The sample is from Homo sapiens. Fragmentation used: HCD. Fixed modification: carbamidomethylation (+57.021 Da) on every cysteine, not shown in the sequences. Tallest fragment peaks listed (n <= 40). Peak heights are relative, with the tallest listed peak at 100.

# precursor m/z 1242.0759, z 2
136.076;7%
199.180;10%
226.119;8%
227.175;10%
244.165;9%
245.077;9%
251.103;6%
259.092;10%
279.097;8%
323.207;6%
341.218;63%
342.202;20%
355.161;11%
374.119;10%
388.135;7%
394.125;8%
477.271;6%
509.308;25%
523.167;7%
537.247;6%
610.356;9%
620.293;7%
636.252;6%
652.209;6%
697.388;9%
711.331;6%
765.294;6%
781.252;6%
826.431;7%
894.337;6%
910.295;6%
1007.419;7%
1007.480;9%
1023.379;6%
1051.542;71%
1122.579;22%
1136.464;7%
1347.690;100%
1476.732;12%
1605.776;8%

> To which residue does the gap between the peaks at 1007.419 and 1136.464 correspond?
Here the gap is 129.045, a match for glutamate (E) with its residue mass of 129.043.

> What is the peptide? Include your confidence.
LLDYDEEEEPQAPQESTPAPPK 99%

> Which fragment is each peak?
244.165 y2; 341.218 y3; 509.308 y5; 610.356 y6; 697.388 y7; 826.431 y8; 1051.542 y10; 1122.579 y11; 1347.690 y13; 1476.732 y14; 1605.776 y15; 227.175 b2; 342.202 b3; 620.293 b5; 1007.419 b8; 1136.464 b9; 323.207 y3-H2O; 199.180 a2; 226.119 internal PQ; 245.077 internal DE; 251.103 internal DY-CO; 259.092 internal EE; 279.097 internal DY; 355.161 internal EPQ; 374.119 internal DEE; 388.135 internal EEE; 394.125 internal DYD; 523.167 internal DYDE; 136.076 Y immonium

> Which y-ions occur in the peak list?
y2, y3, y5, y6, y7, y8, y10, y11, y13, y14 and y15.

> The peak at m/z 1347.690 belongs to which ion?
For m/z 1347.690, the assignment is y13: the last 13 residues (PQAPQESTPAPPK), charge 1+.

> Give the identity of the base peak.
Peak at m/z 1347.690, assigned y13: the last 13 residues (PQAPQESTPAPPK), charge 1+.